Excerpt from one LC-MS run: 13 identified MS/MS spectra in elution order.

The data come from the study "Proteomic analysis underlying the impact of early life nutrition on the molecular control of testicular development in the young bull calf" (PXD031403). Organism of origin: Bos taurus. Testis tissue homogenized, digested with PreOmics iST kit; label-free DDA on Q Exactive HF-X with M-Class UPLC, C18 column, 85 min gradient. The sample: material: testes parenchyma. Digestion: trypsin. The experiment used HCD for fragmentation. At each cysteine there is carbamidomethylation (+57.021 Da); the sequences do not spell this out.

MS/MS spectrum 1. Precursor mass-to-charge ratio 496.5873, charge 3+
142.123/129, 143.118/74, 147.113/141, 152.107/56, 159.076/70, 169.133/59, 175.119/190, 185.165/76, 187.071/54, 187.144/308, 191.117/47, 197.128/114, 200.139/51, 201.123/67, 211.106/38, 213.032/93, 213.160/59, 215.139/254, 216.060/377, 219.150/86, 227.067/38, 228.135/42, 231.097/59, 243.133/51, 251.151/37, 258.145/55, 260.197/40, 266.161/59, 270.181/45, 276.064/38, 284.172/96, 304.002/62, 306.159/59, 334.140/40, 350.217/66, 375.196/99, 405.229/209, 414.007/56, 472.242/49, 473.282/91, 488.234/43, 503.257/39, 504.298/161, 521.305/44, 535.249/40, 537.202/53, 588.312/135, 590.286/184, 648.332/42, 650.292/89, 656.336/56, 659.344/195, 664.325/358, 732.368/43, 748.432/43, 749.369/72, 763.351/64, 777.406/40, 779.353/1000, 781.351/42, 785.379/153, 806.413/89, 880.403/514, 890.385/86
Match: ERLQEELSQAER
How sure: 90%
Other contenders: none close
Assigned peaks: y1 175.119, b3-H2O^2 191.117, y3 375.196, y4 503.257, y5 590.286, b5 656.336, b6 785.379

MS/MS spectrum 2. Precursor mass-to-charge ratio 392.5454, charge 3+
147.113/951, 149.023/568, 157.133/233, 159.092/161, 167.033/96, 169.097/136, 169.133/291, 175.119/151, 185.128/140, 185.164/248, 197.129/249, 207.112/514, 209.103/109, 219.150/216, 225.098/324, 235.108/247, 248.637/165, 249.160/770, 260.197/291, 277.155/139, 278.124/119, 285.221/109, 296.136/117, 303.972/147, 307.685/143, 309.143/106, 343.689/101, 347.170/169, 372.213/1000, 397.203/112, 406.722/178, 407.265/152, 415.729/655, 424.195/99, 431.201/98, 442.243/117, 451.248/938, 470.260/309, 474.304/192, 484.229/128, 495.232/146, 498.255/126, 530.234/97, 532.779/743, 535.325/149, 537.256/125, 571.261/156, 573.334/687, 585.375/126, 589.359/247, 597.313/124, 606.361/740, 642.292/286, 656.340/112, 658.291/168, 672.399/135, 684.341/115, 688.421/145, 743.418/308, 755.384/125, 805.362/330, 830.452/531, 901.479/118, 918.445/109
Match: LAPTHWPPEK
How sure: 90%
Other contenders: none close
Assigned peaks: y1 147.113, a2 157.133, imm(W) 159.092, b2 185.128, y6^2 397.203, y4 470.260, y5 656.340

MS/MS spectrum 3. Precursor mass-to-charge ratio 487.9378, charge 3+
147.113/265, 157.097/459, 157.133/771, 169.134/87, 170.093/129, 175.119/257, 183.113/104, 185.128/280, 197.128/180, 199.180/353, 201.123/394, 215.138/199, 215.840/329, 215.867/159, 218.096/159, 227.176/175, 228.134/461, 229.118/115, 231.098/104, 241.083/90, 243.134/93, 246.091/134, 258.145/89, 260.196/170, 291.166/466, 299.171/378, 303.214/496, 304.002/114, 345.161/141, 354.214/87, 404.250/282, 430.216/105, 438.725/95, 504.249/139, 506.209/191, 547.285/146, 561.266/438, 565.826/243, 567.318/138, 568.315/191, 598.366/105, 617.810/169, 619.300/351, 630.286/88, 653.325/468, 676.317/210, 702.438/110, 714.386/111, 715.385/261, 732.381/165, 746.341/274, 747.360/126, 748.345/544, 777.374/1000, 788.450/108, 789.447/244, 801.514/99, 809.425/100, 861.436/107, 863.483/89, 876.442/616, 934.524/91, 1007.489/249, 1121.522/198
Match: ALM(+15.99)PVAQHLNPVR
How sure: 90%
Other contenders: none close
Assigned peaks: a2 157.133, y1 175.119, b2 185.128, y3-NH3 354.214, y10^2 565.826, y5 598.366, y7 863.483, y8 934.524
Further peaks fit a co-eluting peptide: GVAINMVTEEDKR, charge 3, m/z 487.92; its peaks: b2 157.097, b3 228.134, y2 303.214, y4 547.285, y6 777.374, y7 876.442, y9 1121.522

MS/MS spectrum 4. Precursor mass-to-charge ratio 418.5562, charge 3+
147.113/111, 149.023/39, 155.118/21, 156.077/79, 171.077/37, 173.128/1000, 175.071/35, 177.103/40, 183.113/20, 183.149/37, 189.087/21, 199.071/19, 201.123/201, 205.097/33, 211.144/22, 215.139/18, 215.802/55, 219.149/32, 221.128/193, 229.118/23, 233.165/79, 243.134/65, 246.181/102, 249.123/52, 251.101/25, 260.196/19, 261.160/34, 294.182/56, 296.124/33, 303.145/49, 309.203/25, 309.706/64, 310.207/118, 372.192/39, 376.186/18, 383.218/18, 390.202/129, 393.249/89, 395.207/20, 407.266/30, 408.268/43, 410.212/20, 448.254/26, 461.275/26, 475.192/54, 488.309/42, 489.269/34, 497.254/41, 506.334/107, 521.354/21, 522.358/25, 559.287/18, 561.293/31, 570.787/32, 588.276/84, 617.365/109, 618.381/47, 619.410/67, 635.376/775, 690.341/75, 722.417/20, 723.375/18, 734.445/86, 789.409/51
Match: IFGFVEEERK
How sure: 90%
Other contenders: none close
Assigned peaks: y1 147.113, a2 233.165, b2 261.160, y6^2 395.207, y8^2 497.254, y4 561.293, y9^2 570.787, y5 690.341, y6 789.409

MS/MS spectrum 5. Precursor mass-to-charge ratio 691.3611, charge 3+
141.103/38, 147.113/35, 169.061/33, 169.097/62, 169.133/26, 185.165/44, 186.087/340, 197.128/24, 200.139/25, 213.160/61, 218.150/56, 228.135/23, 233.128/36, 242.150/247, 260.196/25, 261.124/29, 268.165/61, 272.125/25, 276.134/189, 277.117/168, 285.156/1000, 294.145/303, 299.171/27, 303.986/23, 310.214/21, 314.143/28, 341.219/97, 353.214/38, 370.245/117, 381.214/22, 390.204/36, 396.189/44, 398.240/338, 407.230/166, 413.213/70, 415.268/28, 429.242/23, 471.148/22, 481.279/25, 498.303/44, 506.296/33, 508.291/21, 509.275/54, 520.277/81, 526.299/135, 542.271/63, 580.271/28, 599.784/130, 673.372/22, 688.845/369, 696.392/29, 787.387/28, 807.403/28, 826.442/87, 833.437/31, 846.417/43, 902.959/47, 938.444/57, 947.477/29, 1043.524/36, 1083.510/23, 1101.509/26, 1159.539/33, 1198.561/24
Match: APVLSIDPPVHEGEQGIDAK
How sure: 90%
Other contenders: none close
Assigned peaks: a2 141.103, y1 147.113, b2 169.097, y2-H2O 200.139, y2 218.150, b3 268.165, y13^2 688.845, b7 696.392, y16^2 846.417, y17^2 902.959, y10 1083.510

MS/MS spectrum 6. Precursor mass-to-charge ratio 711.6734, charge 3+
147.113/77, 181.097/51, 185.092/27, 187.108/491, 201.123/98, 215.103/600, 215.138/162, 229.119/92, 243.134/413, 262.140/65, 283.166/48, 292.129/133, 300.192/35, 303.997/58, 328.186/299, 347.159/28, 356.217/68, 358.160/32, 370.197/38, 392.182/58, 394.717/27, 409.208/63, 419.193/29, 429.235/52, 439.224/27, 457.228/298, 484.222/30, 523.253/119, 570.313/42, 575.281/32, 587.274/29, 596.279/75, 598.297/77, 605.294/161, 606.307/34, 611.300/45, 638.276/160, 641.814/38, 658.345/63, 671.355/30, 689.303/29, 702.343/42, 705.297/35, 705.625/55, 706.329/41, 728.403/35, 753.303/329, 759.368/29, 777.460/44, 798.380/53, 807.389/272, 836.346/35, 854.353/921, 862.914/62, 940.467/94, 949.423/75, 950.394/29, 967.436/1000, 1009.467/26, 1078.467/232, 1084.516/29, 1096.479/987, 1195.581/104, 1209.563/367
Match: DLYQPSFSPASPHTPGFER
How sure: 90%
Other contenders: none close
Assigned peaks: a2 201.123, b2 229.119, b3 392.182, y11^2 598.297, y12^2 641.814, y15-H2O^2 798.380, y15^2 807.389, y16-NH3^2 862.914, y8 940.467, y11 1195.581

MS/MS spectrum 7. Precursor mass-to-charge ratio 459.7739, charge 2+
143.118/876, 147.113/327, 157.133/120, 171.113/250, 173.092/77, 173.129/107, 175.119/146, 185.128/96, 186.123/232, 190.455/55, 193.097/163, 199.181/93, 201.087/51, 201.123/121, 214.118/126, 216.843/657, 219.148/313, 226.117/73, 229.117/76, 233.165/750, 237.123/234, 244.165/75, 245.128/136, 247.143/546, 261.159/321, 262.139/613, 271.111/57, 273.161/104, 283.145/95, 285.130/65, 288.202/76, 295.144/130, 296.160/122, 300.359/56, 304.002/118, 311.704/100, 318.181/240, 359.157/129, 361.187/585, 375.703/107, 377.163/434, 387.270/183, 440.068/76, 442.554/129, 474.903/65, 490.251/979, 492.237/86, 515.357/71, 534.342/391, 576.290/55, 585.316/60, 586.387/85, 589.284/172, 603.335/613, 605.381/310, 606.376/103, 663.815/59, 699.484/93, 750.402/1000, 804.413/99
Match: EALAFVIR
How sure: 90%
Other contenders: none close
Assigned peaks: a2 173.092, y1 175.119, b2 201.087, y2 288.202, b3-H2O 296.160, y3 387.270, y4 534.342, y5 605.381
Further peaks fit a co-eluting peptide: GLFIIDDK, charge 2, m/z 460.76; its peaks: y1 147.113, b2 171.113, y2 262.139, b3 318.181, y4 490.251, y5 603.335, y6 750.402

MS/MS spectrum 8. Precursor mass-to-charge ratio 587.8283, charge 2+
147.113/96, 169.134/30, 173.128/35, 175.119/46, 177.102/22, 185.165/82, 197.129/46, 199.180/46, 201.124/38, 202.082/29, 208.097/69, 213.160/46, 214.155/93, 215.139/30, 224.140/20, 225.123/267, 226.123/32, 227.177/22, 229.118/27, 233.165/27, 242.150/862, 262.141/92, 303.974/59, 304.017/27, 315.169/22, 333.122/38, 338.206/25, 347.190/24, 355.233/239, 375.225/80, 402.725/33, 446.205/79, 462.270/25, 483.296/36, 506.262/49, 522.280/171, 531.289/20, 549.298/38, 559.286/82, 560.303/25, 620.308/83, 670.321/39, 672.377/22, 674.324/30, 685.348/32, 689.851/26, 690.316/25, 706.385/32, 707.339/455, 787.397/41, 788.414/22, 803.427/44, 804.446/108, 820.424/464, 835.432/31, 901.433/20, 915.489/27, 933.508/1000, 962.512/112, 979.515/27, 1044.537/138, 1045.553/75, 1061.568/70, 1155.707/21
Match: IQLISNMLDK
How sure: 99%
Other contenders: none close
Assigned peaks: y1 147.113, int. IS-CO 173.128, int. LI-CO 199.180, int. IS 201.124, int. SN 202.082, a2 214.155, b2-H2O 224.140, b2-NH3 225.123, int. LI 227.177, int. LD 229.118, b2 242.150, y2 262.141, int. ISN 315.169, int. SNM 333.122, b3-NH3 338.206, b3 355.233, y3 375.225, int. ISNM 446.205, y4 506.262, y9-H2O^2 522.280, y9^2 531.289, y5 620.308, y6-NH3 690.316, y6 707.339, y7 820.424, y8-H2O 915.489, y8 933.508, y9-NH3 1044.537, y9 1061.568

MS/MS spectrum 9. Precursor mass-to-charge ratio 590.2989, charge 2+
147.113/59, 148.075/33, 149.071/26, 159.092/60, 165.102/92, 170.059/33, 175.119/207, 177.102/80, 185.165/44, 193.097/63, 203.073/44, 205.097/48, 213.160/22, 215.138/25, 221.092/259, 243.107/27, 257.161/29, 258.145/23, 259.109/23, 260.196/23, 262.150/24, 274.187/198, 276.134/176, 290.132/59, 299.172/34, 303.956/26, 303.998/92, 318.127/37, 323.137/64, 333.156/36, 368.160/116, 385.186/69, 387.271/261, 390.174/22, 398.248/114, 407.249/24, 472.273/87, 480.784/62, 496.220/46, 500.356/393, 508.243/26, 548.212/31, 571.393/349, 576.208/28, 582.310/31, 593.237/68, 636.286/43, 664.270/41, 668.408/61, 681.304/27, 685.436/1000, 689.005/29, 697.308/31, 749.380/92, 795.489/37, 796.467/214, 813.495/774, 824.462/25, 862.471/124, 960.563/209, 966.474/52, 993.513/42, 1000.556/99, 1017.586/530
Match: WMIIQEMTK
How sure: 90%
Other contenders: none close
Assigned peaks: y1 147.113, imm(W) 159.092, a2 290.132, b2 318.127, y4 508.243, y6 749.380, y7 862.471, y8 993.513

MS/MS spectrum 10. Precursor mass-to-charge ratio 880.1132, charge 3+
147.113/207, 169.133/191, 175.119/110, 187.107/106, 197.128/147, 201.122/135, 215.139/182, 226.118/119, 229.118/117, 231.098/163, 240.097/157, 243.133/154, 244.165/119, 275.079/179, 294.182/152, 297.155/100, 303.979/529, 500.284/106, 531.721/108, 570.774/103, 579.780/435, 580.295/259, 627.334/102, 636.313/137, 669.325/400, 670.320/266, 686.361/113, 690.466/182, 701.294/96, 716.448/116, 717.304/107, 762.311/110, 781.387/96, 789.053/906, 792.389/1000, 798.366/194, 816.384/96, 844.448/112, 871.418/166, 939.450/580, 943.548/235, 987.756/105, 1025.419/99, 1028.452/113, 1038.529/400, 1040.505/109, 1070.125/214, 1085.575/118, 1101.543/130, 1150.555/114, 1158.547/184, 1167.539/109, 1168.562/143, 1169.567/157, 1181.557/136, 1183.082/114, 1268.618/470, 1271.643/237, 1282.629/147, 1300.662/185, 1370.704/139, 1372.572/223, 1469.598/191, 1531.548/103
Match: KLTAQEACAQGLVTEVFPDGTFQK
How sure: 90%
Other contenders: none close
Assigned peaks: y1 147.113, b11-H2O^2 570.774, b11^2 579.780, b12^2 636.313, y7 792.389, y8 939.450, y9 1038.529, y19-NH3^2 1040.505, b10 1101.543, y10-NH3 1150.555, b11 1158.547, y11 1268.618, b12 1271.643, b13 1370.704

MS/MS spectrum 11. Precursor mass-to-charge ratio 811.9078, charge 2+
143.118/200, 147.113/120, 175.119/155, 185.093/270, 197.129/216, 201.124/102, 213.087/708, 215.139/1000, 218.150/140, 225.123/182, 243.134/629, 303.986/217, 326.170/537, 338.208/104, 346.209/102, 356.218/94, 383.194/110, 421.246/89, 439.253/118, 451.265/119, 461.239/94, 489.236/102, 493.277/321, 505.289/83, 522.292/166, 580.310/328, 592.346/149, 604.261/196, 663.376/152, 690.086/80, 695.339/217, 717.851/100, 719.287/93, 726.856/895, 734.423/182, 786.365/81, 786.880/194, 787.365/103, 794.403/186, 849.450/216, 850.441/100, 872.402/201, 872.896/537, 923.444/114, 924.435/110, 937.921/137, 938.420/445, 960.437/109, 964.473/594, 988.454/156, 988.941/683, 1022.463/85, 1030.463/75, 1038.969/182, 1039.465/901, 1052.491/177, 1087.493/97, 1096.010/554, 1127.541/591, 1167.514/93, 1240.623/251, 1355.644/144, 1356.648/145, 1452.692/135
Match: GIPDLYDDAAVFQAK
How sure: 99%
Other contenders: none close
Assigned peaks: a2 143.118, y1 147.113, y2-NH3 201.124, y2 218.150, int. IPD 326.170, y3 346.209, b4 383.194, int. IPDL 439.253, int. PDLY 489.236, y4 493.277, y5 592.346, int. PDLYD 604.261, y6 663.376, y13-H2O^2 717.851, int. PDLYDD 719.287, y13^2 726.856, y7 734.423, y8 849.450, b9 960.437, y9 964.473, y10 1127.541, y11 1240.623, y12 1355.644, y12 iso1 1356.648, y13 1452.692

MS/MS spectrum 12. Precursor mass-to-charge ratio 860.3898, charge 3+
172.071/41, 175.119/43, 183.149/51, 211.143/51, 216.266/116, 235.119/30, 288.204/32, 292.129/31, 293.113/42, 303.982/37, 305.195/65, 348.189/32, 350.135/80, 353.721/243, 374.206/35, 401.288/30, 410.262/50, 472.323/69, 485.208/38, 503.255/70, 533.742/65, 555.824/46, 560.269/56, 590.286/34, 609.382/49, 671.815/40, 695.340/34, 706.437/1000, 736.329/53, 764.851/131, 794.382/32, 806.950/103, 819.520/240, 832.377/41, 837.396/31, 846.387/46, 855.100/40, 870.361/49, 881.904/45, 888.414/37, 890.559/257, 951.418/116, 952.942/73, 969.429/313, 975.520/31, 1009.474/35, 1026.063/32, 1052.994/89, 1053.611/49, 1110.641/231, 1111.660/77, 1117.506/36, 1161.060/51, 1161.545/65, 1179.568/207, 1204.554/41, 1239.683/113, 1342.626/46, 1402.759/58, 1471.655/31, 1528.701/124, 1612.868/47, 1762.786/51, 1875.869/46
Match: GNSSESIEAIRDYEEEFFQNSK
How sure: 90%
Other contenders: none close
Assigned peaks: b2 172.071, y3 348.189, y14^2 888.414, y15^2 952.942, y16^2 1009.474, y17^2 1052.994, y18^2 1117.506, y20^2 1204.554

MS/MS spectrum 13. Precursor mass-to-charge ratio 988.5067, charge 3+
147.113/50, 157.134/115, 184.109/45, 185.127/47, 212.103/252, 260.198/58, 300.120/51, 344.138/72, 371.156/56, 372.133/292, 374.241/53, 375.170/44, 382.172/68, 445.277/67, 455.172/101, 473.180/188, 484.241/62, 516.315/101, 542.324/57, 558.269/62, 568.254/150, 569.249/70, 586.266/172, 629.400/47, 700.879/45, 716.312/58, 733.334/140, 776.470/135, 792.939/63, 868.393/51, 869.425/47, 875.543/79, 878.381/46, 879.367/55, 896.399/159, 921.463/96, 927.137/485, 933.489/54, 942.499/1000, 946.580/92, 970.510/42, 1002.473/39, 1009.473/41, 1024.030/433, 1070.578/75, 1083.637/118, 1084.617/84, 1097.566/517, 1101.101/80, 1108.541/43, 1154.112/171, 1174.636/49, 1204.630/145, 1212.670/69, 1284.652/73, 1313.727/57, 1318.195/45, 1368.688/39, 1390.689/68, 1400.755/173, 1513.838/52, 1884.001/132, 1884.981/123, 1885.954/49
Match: AIPNCTIFYPSDAISTEHAVFLAANIK
How sure: 99%
Other contenders: none close
Assigned peaks: y1 147.113, a2 157.134, int. PN-CO 184.109, b2 185.127, int. PN 212.103, y2 260.198, int. PSD 300.120, int. PSDA 371.156, int. PNC 372.133, y3 374.241, int. CTI 375.170, y4 445.277, int. PNCT 473.180, int. PSDAI 484.241, y5 516.315, y10^2 542.324, int. PNCTI 586.266, y6 629.400, y13^2 700.879, int. PNCTIF 733.334, y7 776.470, y15^2 792.939, y8 875.543, y25^3 927.137, y18-H2O^2 933.489, y18^2 942.499, y9 946.580, b18^2 1009.473, y19^2 1024.030, y10 1083.637, y20^2 1097.566, y21^2 1154.112, y22^2 1204.630, y11 1212.670, y23^2 1284.652, y12 1313.727, y13 1400.755, y14 1513.838, y18 1884.001